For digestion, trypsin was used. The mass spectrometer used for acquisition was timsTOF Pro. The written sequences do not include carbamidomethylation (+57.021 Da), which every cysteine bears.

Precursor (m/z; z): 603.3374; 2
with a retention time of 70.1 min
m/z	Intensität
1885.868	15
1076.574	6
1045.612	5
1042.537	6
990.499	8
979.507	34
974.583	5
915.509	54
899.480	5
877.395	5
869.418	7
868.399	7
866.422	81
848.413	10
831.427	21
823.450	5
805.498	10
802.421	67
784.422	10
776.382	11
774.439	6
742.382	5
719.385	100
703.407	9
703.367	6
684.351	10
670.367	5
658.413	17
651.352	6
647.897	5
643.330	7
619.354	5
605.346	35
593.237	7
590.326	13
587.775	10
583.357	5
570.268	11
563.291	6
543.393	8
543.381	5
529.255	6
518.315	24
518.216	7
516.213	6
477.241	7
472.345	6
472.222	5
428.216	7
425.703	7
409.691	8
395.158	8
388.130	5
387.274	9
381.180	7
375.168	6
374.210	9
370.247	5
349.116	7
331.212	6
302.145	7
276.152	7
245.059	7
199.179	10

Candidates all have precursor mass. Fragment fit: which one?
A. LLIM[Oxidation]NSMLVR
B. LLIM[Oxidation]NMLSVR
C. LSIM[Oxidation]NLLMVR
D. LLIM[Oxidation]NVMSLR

A

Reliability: very high
Peak assignments: 719.385 -> y6 | 866.422 -> y7 | 802.421 -> y7-CH4SO | 915.509 -> y8-CH4SO | 605.346 -> y5 | 979.507 -> y8 | 518.315 -> y4 | 848.413 -> y7-H2O | 199.179 -> a2 | 374.210 -> int. LIM[Oxidation] | 387.274 -> y3 | 349.116 -> int. M[Oxidation]NS | 375.168 -> int. IM[Oxidation]N | 670.367 -> b6-H2O | 370.247 -> y3-NH3